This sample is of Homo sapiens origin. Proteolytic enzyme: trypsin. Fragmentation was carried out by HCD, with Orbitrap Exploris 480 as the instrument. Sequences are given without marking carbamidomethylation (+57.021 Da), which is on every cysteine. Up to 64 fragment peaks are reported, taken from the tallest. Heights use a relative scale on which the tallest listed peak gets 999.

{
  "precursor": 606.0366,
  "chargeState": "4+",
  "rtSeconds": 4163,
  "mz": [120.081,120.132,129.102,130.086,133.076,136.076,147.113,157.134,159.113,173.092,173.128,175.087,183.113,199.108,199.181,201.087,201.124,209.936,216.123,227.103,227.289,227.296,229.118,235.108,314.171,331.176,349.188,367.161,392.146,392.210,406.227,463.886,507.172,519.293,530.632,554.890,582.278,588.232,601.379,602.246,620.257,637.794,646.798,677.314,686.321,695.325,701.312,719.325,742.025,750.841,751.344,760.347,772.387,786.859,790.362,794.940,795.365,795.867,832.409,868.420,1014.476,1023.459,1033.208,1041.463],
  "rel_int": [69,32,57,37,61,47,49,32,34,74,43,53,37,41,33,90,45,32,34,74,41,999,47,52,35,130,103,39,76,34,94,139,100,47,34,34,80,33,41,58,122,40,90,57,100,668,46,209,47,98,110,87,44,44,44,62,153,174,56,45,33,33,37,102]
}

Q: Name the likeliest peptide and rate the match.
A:
1. IDFEDVIAEPEGTHSFDGIW[Oxidation]K, 90%

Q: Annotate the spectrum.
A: 147.113: y1, 349.188: y2, 519.293: y4, 868.420: y7, 582.278: y10 2+, 646.798: y11 2+, 695.325: y12 2+, 463.886: y12 3+, 795.365: y14 2+, 229.118: b2, 620.257: b5, 719.325: b6, 832.409: b7, 129.102: y1-H2O, 130.086: y1-NH3, 331.176: y2-H2O, 637.794: y11-H2O 2+, 686.321: y12-H2O 2+, 750.841: y13-H2O 2+, 786.859: y14-NH3 2+, 602.246: b5-H2O, 701.312: b6-H2O, 1014.476: b9-H2O, 201.124: a2, 173.092: int. AE-CO, 199.108: int. EP-CO, 201.087: int. AE, 227.103: int. EP, 235.108: int. SF, 314.171: int. IAE, 392.146: int. DFE, 507.172: int. DFED, 120.081: imm F, 751.344: y13-H2O 2+ M+1, 795.867: y14 2+ M+1

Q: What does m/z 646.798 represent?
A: The identity of the m/z 646.798 peak is y11 2+: the last 11 residues (EGTHSFDGIWK), charge 2+.